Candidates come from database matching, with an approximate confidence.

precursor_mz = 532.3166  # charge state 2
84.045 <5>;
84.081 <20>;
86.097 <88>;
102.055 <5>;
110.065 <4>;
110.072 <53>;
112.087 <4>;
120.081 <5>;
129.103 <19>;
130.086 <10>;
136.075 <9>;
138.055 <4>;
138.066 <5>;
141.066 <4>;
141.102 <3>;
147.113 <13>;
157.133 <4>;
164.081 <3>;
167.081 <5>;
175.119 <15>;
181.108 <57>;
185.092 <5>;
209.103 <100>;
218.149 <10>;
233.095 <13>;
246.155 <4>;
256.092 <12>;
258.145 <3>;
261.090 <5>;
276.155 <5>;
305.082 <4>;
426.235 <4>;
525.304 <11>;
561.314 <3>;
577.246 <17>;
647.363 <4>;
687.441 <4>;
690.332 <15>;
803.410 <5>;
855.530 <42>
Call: HAPALSGVLAK (prob. 0.90)
Mods: none
Molecular formula: C48H82N14O13
Calculated monoisotopic mass: 1062.6186 Da
Matched intensity: 72%
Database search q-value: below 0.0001
Annotation:
- b2, 209.103
- Imm-L/I, 86.097
- a2, 181.108
- Imm-H, 110.072
- y9, 855.530
- Imm-K-NH3, 84.081
- y1-H2O, 129.103
- y1, 147.113
- int(PALSGV), 525.304
- y1-NH3, 130.086
- y2, 218.149
- int(PALSG), 426.235
- y7, 687.441
- int(LSG), 258.145

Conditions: The sample was prepared from Caulobacter vibrioides. Conditions of this sample: strain: NA1000 derivative; material: cells; extract: anti-FLAG co-immunoprecipitation after formaldehyde crosslinking. Proteolytic enzyme: trypsin. Spectra were recorded on Q Exactive Plus using HCD fragmentation.